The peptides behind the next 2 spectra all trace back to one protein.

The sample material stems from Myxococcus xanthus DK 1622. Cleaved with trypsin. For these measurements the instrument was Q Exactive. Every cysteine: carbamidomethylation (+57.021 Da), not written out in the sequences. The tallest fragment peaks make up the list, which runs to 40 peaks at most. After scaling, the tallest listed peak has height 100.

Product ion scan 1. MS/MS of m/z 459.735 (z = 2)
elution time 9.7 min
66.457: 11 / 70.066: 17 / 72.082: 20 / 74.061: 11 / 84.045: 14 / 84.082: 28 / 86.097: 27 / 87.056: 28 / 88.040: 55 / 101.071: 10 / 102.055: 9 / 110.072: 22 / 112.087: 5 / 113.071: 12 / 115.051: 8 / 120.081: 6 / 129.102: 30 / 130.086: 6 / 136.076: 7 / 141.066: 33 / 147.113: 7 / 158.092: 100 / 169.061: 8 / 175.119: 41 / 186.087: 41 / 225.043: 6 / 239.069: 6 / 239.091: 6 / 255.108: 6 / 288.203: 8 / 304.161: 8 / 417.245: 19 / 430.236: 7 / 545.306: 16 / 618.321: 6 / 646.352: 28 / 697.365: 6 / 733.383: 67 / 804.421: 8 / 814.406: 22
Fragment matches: 175.12 [y(1)], 304.16 [y(2)], 417.25 [y(3)], 545.31 [y(4)], 646.35 [y(5)], 733.38 [y(6)], 804.42 [y(7)], 186.09 [b(2)], 169.06 [b(2)-NH3], 255.11 [b(3)-H2O], 87.06 [a(1)], 158.09 [a(2)], 74.06 [imm T], 84.05 [imm E-H2O], 86.10 [imm L/I], 101.07 [imm Q], 102.06 [imm E], 112.09 [imm R-NH3]
Suggested sequence: NASTQLER, 0.99

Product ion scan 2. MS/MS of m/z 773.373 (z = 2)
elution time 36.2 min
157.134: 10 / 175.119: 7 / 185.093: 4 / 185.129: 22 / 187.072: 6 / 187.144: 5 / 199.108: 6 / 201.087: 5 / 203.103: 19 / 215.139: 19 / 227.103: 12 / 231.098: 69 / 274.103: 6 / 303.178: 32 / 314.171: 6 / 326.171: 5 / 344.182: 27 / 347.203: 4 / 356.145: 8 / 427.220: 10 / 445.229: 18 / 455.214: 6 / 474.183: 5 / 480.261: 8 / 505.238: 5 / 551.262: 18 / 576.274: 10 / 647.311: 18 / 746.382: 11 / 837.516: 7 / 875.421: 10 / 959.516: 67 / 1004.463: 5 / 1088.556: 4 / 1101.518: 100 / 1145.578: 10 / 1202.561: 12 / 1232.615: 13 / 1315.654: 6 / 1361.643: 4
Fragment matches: 175.12 [y(1)], 303.18 [y(2)], 505.24 [y(4)], 576.27 [y(5)], 647.31 [y(6)], 746.38 [y(7)], 875.42 [y(8)], 1004.46 [y(9)], 1101.52 [y(10)], 551.26 [y(10)(2+)], 1202.56 [y(11)], 1315.65 [y(12)], 231.10 [b(2)], 344.18 [b(3)], 445.23 [b(4)], 326.17 [b(3)-H2O], 427.22 [b(4)-H2O], 203.10 [a(2)], 187.14 [internal-LT-CO], 199.11 [internal-TP], 215.14 [internal-LT], 227.10 [internal-PE], 274.10 [internal-ASD], 356.15 [internal-PEE], 455.21 [internal-PEEV]
Suggested sequence: TELTPEEVAASDQR, 0.99
Probably mixed in: IAESGEPSSEVLTAR [z=2] - 185.13 [b(2)], 314.17 [b(3)], 347.20 [y(3)], 959.52 [y(9)], 1088.56 [y(10)], 1145.58 [y(11)], 1232.62 [y(12)]

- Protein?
  Membrane protein (MXAN_5028, Q1D2E0).

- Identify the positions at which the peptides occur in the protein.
  NASTQLER (108-115), TELTPEEVAASDQR (285-298).

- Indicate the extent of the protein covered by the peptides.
  Residues covered: 22; residues in the protein: 342; coverage: 6%.